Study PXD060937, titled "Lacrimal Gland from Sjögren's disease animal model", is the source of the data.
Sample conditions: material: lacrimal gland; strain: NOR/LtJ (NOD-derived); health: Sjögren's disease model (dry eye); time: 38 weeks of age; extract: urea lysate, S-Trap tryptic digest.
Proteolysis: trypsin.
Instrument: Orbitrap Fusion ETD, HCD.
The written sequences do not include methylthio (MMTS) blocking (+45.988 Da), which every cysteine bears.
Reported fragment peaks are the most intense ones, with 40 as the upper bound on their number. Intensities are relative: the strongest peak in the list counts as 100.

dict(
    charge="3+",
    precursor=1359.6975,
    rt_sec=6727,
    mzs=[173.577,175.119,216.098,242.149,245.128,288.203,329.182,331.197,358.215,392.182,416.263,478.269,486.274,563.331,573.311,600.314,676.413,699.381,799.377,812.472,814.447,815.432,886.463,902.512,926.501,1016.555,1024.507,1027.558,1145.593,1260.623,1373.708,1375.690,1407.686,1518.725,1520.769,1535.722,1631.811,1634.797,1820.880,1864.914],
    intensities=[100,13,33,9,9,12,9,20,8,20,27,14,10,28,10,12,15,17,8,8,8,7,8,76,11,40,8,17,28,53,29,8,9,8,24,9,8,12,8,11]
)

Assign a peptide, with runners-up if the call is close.
- TNIPFLQNVLNNQQFLAGTVDTQFIDENPELFQLR	0.99

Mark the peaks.
y(1): 175.12
b(2): 216.10
internal-LQ: 242.15
internal-PF: 245.13
y(2): 288.20
b(3): 329.18
internal-IPF: 358.22
y(3): 416.26
internal-PFLQ: 486.27
y(4): 563.33
internal-PFLQN: 600.31
y(5): 676.41
internal-PFLQNV: 699.38
b(7): 814.45
y(7): 902.51
y(8): 1016.56
y(17)-NH3++: 1024.51
b(9): 1027.56
y(9): 1145.59
y(10): 1260.62
y(11): 1373.71
y(12): 1520.77
y(13)-NH3: 1631.81
y(15): 1864.91

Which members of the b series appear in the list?
b2, b3, b7 and b9.

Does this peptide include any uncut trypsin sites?
The peptide contains none.

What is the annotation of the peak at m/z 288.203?
The ion observed at m/z 288.203 is y(2). It represents the last 2 residues (LR), charge 1+.